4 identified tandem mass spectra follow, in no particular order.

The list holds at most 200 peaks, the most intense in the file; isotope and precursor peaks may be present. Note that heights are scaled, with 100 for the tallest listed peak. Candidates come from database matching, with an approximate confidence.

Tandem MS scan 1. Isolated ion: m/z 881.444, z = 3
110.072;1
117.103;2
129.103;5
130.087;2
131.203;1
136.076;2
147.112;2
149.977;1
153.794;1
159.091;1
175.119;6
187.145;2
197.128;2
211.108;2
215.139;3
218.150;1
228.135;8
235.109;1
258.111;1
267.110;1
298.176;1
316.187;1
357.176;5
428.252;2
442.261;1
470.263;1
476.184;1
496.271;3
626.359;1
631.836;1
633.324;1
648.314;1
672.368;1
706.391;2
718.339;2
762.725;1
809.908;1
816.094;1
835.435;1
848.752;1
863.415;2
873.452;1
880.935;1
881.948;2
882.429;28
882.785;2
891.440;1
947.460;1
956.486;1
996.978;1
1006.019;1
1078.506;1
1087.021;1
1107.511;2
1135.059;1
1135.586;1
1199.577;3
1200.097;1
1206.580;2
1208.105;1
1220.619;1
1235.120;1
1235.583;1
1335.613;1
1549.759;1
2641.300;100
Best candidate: VQELYVYELNERDRESPAYLR
Assignment confidence: 90%
Mods: none; Theoretical neutral mass: 2641.3136 Da; Source protein: Allene oxide cyclase, chloroplastic (LOC100829167, I1GQP1); Order not fixed by the main ion series: V1-Q2, V6-E11, R12-D13, S16-L20
Peak annotations:
136.08  imm(Y)
175.12  y1+
211.11  b2-NH3+
228.14  b2+
357.18  b3+
470.26  b4+
496.27  y8++
631.84  y10++
633.32  b5+
706.39  y6+
762.73  y18+++
835.44  y7+
947.46  y15-NH3++
1135.06  y18-NH3++
1208.11  y19++

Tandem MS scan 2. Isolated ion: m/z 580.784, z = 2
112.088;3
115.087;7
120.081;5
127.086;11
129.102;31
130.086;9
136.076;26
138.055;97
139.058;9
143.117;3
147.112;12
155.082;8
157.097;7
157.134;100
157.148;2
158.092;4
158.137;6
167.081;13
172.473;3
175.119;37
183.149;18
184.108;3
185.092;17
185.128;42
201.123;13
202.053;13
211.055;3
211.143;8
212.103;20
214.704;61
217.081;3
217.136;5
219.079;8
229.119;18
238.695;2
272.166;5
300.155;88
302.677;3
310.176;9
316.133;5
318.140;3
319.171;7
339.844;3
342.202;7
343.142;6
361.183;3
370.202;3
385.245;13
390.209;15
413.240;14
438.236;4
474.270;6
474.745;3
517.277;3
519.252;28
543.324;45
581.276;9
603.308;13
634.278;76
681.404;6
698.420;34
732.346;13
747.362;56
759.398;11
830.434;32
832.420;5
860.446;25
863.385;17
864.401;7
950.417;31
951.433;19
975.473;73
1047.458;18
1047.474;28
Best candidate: IPSMEEIADR
Assignment confidence: 90%
Mods: none; Theoretical neutral mass: 1159.5543 Da; Source protein: 5-methyltetrahydropteroyltriglutamate--homocysteine S-methyltransferase (LOC100837608, I1IG93); Order not fixed by the main ion series: A8-D9
Peak annotations:
112.09  imm(R-NH3)
158.09  y1-NH3+
175.12  y1+
183.15  a2+
211.14  b2+
361.18  y3+
474.27  y4+
603.31  y5+
732.35  y6+
863.39  y7+
950.42  y8+
1047.47  y9+

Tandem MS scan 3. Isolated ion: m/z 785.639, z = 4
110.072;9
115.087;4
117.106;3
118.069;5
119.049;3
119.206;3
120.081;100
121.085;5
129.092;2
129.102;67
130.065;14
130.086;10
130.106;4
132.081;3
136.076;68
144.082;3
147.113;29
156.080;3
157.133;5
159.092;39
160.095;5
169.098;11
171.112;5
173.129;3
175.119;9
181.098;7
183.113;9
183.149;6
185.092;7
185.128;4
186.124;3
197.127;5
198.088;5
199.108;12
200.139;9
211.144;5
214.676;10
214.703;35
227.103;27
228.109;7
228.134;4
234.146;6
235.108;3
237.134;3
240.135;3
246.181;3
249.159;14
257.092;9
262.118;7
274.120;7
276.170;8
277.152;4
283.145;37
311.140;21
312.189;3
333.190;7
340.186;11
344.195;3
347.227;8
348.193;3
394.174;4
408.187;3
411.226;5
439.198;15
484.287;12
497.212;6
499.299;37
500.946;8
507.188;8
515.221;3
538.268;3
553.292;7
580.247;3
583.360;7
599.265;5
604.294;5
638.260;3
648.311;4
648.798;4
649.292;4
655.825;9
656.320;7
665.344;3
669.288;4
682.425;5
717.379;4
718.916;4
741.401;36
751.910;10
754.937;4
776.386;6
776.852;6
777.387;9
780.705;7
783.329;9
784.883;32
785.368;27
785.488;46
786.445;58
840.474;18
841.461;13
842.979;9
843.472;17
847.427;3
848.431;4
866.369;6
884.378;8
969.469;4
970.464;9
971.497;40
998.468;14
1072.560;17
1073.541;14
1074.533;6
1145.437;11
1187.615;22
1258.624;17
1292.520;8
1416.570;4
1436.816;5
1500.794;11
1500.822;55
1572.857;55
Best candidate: KYDFDNTM(ox)GGFYIAPAFM(ox)DKLVVHLSK
Assignment confidence: 99%
Mods: oxidation on M8 and oxidation on M18; Theoretical neutral mass: 3138.5195 Da; Source protein: Ribulose bisphosphate carboxylase/oxygenase activase, chloroplastic (LOC100836073, I1IJ15); Order not fixed by the main ion series: K1-D5, M8-F11, I13-A14, P15-L21
Peak annotations:
110.07  imm(H)
120.08  imm(F)
121.09  imm(F) M+1
129.10  y1-H2O+
130.09  y1-NH3+
130.11  y1-H2O+ M+1
136.08  imm(Y)
147.11  y1+
234.15  y2+
240.14  int APA
262.12  int GGF
347.23  y3+
348.19  int YIA
484.29  y4+
500.95  y13+++
583.36  y5+
638.26  b11-NH3++
669.29  b5+
682.43  y6+
783.33  b6+
842.98  y15++
866.37  b7-H2O+
884.38  b7+
969.47  b25+++
998.47  b26+++
1292.52  b11+
1436.82  y13-CH4SO+
1500.82  y13+

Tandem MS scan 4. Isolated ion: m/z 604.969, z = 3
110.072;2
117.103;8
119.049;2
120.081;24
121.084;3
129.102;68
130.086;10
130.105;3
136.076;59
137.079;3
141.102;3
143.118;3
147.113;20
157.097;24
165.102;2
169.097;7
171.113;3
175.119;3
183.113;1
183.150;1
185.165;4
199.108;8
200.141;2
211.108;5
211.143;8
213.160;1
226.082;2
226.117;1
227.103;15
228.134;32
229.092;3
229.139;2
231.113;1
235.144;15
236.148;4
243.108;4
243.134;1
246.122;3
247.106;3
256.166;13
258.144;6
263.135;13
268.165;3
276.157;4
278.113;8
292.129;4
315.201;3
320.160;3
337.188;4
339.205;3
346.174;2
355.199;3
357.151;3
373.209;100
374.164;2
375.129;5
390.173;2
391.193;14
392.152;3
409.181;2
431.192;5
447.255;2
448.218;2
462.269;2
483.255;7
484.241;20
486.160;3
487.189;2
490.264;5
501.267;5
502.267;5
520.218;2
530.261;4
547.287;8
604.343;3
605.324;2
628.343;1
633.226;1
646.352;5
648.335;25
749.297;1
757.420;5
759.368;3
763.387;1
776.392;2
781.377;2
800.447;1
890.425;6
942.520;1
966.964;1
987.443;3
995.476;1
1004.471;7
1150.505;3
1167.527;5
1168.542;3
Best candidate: GVVQYVYNNQFQPEK
Assignment confidence: 99%
Mods: none; Theoretical neutral mass: 1811.8842 Da; Source protein: thioredoxin-dependent peroxiredoxin (LOC100838766, A0A0Q3H912); Order not fixed by the main ion series: G1-V2, Q4-Y5
Peak annotations:
120.08  imm(F)
121.08  imm(F) M+1
129.10  a2+
130.09  y1-NH3+
130.11  a2+ M+1
136.08  imm(Y)
137.08  imm(Y) M+1
147.11  y1+
157.10  b2+
199.11  int PE-CO
200.14  int VQ-CO
226.12  int QP
227.10  int PE
228.13  int VQ
229.09  int NN
229.14  int VQ M+1
243.11  int NQ
256.17  b3+
258.14  y2-H2O+
276.16  y2+
278.11  int YN
292.13  int QY
355.20  y3-H2O+
357.15  int NNQ
373.21  y3+
483.26  y4-H2O+
484.24  y4-NH3+
490.26  int VVQY
501.27  y4+
520.22  int YNNQ
530.26  b5-NH3+
547.29  b5+
628.34  b6-H2O+
646.35  b6+
648.34  y5+
759.37  y6-NH3+
776.39  y6+
890.43  y7+
987.44  y8-NH3+
1004.47  y8+
1150.51  y9-NH3+

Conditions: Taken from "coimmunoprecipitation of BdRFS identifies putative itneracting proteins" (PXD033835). Sample source (organism): Brachypodium distachyon. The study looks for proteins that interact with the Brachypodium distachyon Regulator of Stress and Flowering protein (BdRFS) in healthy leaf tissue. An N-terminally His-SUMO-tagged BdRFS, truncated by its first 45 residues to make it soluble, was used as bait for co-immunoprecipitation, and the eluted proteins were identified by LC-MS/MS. Proteolytic enzyme: trypsin. Spectra from Q Exactive HF. The peak lists were processed by MaxQuant, which moves fragments of known charge to their 1+ m/z.